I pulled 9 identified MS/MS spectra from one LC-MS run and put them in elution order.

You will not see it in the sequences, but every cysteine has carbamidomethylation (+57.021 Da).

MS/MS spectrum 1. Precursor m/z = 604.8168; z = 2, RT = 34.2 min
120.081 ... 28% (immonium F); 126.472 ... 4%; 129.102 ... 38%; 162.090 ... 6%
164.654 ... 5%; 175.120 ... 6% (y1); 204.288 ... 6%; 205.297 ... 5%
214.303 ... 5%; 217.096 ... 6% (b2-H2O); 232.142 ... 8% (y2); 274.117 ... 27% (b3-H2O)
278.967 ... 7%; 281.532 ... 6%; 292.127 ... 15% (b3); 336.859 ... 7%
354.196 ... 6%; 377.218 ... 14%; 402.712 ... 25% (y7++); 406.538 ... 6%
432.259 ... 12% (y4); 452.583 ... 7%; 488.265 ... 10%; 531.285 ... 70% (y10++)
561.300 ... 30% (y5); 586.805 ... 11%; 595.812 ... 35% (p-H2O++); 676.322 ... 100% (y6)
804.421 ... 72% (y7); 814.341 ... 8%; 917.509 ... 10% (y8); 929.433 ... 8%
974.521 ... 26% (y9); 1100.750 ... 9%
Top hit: FSGLKDETVGR
Estimated confidence: 0.99
PTMs: none
Chemical formula: C52H85N15O18
Residues the ladder does not order: T8-V9

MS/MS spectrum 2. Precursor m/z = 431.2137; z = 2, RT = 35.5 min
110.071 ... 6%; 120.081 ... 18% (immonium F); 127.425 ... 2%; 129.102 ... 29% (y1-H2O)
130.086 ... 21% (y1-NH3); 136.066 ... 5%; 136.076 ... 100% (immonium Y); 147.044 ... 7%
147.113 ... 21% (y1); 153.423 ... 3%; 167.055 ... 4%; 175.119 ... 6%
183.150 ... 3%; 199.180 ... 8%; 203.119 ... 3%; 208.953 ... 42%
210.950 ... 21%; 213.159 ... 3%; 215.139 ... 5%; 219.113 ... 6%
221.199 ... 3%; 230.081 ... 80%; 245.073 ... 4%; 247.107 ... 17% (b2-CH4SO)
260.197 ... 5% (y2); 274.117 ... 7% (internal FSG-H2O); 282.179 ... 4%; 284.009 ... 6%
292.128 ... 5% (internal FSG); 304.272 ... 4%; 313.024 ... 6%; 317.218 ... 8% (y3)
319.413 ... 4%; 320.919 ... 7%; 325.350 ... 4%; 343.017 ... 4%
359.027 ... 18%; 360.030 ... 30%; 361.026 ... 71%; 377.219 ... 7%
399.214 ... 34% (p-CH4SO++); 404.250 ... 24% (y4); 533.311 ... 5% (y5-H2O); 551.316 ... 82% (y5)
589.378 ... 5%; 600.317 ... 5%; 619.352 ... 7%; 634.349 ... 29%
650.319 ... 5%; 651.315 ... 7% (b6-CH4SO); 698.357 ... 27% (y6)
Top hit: YM(ox)FSGLK
Estimated confidence: 0.99
PTMs: oxidation on M2
Chemical formula: C40H60N8O11S
Residues the ladder does not order: none

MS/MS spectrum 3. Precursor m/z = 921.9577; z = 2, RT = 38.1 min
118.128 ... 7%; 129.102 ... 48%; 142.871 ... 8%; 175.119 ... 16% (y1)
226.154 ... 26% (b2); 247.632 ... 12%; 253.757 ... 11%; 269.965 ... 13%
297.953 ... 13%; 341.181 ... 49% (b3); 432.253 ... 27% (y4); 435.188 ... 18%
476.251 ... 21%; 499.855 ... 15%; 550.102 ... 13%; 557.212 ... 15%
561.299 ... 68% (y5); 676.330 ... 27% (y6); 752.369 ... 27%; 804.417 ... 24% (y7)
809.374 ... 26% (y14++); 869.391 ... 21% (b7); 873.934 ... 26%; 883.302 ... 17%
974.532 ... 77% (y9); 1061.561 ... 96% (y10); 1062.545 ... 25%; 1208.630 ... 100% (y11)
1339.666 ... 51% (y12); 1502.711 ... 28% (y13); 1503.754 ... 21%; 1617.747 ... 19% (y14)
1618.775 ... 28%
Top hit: PKDYMFSGLKDETVGR
Estimated confidence: 0.99
PTMs: none
Chemical formula: C81H127N21O26S
Residues the ladder does not order: P1-K2, G8-L9, T13-G15

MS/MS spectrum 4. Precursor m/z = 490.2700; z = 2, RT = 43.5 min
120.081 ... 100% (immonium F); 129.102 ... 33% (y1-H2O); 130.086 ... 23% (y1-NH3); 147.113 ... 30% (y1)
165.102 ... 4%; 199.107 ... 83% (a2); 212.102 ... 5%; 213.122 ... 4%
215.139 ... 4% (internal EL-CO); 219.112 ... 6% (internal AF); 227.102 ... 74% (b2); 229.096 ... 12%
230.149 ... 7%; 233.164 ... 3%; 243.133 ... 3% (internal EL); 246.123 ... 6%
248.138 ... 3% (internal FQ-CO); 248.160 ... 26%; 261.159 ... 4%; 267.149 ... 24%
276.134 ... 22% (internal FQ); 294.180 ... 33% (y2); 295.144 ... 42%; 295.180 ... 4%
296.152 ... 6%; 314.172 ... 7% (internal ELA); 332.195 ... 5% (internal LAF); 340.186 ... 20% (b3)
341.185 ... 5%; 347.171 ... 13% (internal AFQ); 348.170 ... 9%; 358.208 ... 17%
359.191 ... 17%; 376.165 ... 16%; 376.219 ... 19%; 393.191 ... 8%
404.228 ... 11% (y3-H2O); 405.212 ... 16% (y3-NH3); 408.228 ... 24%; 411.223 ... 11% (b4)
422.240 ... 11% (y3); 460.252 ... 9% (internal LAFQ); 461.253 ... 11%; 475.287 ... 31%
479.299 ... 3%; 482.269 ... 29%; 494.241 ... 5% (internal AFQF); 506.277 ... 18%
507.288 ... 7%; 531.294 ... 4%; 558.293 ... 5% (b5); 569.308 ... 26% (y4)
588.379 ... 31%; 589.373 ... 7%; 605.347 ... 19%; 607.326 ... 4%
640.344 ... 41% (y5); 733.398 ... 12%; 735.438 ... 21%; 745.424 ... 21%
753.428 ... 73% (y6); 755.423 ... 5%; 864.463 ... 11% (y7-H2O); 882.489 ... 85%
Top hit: PELAFQFK
Estimated confidence: 0.90
PTMs: none
Chemical formula: C48H70N10O12
Residues the ladder does not order: P1-E2

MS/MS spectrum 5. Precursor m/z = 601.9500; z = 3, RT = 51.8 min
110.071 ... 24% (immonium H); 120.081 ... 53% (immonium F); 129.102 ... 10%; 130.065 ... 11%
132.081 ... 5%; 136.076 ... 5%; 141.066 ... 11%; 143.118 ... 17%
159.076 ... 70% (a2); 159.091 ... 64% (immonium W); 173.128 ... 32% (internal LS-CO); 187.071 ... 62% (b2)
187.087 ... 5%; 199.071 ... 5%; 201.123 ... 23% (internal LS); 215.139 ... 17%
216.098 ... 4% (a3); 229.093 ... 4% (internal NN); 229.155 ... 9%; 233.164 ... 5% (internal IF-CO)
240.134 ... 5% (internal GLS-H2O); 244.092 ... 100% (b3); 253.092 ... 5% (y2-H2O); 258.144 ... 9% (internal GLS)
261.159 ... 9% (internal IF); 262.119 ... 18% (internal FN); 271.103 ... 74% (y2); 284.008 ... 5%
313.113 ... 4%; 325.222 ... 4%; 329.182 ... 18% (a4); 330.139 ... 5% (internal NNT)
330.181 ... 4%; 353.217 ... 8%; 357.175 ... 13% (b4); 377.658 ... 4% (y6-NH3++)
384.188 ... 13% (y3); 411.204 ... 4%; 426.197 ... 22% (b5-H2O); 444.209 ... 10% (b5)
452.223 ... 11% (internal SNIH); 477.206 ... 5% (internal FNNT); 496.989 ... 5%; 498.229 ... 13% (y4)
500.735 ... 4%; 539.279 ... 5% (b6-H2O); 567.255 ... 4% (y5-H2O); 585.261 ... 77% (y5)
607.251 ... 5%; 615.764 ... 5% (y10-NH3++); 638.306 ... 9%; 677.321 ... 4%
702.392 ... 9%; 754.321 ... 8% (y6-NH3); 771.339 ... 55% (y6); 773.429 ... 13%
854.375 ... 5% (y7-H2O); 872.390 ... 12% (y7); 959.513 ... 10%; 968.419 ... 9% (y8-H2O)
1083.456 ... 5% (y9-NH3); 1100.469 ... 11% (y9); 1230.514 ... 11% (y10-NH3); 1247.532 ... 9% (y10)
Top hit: DAGLSIFNNTWSNIHD
Estimated confidence: 0.99
PTMs: none
Chemical formula: C79H114N22O27
Residues the ladder does not order: D1-A2, H15-D16

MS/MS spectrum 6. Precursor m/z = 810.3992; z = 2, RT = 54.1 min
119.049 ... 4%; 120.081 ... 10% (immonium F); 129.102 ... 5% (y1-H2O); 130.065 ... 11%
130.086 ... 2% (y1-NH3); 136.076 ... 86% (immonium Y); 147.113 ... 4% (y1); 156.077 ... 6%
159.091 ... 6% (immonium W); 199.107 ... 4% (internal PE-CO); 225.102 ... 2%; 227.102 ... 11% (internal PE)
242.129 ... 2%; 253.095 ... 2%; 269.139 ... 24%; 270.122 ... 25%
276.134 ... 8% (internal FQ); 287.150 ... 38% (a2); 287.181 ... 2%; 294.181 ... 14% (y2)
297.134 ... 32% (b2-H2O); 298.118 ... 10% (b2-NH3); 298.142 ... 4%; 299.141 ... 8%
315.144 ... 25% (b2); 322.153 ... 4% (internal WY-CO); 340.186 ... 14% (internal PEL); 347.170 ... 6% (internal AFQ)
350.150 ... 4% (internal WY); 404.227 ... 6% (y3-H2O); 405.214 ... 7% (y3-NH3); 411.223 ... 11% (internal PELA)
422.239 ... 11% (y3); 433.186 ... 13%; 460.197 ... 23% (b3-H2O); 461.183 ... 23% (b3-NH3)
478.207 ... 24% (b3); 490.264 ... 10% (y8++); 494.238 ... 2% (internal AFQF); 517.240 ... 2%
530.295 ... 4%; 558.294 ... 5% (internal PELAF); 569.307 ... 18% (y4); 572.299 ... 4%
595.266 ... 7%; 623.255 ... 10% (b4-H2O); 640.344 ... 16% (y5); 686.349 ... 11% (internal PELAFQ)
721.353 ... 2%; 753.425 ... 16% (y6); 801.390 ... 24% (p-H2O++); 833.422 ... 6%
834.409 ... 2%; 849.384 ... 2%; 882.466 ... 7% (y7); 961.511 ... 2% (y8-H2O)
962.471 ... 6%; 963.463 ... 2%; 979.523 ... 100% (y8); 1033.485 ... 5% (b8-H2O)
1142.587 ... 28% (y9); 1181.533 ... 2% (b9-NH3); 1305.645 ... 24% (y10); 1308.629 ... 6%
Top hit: QWYYPELAFQFK
Estimated confidence: 0.99
PTMs: none
Chemical formula: C82H106N16O19
Residues the ladder does not order: Q1-W2

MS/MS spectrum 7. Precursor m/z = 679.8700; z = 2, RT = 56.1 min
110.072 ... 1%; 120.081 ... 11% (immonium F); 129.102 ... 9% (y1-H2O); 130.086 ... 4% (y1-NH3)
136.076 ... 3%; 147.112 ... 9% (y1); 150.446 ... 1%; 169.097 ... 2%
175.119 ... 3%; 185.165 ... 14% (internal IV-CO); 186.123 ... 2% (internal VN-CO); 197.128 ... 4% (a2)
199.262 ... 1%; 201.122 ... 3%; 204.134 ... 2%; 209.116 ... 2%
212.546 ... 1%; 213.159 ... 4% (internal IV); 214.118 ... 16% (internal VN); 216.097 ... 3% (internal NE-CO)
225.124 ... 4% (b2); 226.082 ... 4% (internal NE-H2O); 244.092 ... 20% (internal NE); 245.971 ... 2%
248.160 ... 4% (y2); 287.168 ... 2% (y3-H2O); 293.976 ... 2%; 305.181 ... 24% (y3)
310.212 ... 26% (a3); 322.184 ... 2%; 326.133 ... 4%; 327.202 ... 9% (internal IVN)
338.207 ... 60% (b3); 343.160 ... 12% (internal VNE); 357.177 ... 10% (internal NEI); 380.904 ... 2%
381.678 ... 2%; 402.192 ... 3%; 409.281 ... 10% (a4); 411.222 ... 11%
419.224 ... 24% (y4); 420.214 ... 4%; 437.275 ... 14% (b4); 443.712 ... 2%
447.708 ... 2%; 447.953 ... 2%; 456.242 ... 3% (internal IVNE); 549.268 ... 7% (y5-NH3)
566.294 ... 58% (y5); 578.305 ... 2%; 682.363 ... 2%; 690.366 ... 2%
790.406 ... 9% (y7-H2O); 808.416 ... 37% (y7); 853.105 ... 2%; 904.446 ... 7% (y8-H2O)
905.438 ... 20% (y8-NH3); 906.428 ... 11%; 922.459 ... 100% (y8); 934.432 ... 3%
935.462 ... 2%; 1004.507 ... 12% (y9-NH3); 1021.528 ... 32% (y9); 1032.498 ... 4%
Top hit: (pyro)-QLIVNEIFNGTK
Estimated confidence: 0.99
PTMs: cyclisation to pyroglutamate on the N-terminus
Chemical formula: C62H99N15O19
Residues the ladder does not order: Q1-L2, E6-I7

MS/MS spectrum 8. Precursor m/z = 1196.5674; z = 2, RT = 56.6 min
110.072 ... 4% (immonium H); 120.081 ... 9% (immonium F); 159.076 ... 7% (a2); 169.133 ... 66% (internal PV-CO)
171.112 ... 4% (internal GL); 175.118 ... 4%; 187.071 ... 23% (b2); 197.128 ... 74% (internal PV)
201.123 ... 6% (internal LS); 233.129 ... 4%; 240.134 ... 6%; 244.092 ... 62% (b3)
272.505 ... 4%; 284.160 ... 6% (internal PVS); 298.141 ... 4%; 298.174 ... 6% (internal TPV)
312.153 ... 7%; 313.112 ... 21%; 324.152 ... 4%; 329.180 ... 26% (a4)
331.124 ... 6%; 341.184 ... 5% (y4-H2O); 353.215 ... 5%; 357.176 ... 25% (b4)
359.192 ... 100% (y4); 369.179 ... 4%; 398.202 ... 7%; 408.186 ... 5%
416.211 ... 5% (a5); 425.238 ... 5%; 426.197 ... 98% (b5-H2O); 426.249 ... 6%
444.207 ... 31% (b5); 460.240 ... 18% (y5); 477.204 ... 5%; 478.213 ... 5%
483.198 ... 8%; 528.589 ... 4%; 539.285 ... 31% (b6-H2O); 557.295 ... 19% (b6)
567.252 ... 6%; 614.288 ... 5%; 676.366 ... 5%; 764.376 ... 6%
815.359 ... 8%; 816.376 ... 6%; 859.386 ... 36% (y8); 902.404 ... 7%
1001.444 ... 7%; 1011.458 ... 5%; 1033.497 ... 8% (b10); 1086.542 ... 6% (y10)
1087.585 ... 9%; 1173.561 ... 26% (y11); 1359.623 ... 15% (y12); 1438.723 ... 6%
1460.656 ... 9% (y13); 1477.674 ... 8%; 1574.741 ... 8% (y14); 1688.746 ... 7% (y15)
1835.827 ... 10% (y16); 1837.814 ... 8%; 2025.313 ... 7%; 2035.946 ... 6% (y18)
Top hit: DAGLSIFNNTWSNIHDFTPVSG
Estimated confidence: 0.99
PTMs: none
Chemical formula: C107H154N28O35
Residues the ladder does not order: D1-A2, N13-I14, H15-F17, P19-G22

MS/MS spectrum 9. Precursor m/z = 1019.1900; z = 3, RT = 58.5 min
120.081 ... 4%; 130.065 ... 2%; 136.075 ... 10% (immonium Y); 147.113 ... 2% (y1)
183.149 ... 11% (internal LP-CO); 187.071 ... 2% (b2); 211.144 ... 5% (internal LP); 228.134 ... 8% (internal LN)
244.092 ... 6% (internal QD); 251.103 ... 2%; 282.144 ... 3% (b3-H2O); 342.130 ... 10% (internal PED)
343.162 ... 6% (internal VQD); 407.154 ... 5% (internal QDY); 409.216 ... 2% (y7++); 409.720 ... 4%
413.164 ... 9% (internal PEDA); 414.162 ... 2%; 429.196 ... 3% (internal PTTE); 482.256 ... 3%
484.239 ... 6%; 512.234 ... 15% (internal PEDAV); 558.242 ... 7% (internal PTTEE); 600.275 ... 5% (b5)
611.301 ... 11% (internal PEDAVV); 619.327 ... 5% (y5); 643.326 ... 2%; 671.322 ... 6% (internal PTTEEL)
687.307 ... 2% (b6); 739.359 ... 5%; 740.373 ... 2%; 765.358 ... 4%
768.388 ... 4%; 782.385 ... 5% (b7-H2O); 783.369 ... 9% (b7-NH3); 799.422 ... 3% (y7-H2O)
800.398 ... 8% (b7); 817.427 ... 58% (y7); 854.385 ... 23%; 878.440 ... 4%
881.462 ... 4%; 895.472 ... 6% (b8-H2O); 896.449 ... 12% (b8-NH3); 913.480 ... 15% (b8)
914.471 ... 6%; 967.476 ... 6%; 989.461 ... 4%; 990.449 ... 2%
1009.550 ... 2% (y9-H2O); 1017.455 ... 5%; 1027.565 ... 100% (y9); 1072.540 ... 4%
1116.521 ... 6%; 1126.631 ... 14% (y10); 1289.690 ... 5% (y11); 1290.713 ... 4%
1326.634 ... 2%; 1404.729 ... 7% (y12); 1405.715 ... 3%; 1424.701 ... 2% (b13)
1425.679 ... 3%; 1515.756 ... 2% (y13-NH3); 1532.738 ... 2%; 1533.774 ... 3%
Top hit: GELNWSLLPEDAVVQDYVPIPTTEELK
Estimated confidence: 0.99
PTMs: none
Chemical formula: C139H215N31O46
Residues the ladder does not order: G1-E2, L3-W5, P9-V13, V14-Q15, P19-I20, P21-T22, T23-L26

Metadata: Organism: Homo sapiens. For these spectra the fragmentation method was HCD.